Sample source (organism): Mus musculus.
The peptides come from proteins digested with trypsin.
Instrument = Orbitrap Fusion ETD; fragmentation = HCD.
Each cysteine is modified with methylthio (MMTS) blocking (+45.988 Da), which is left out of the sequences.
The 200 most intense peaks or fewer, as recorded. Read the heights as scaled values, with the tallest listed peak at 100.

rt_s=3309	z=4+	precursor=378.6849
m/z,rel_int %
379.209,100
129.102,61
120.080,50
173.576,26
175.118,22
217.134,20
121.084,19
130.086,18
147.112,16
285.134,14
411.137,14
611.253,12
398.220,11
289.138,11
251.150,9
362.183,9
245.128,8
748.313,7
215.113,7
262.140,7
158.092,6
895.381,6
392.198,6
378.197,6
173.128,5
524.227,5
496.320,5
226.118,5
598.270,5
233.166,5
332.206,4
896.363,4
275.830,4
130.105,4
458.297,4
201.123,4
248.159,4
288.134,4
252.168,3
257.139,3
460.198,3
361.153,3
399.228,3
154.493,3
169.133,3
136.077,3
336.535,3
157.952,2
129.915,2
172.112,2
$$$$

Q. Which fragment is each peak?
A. 147.112 = y1; 262.140 = y2; 411.137 = y3; 611.253 = y5; 748.313 = y6; 895.381 = y7; 129.102 = y1-18; 130.086 = y1-17; 217.134 = a2; 392.198 = internal PFF; 120.080 = immonium F; 130.105 = y1-18 isotope

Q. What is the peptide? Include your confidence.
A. MIKPFFHSLCDK 99%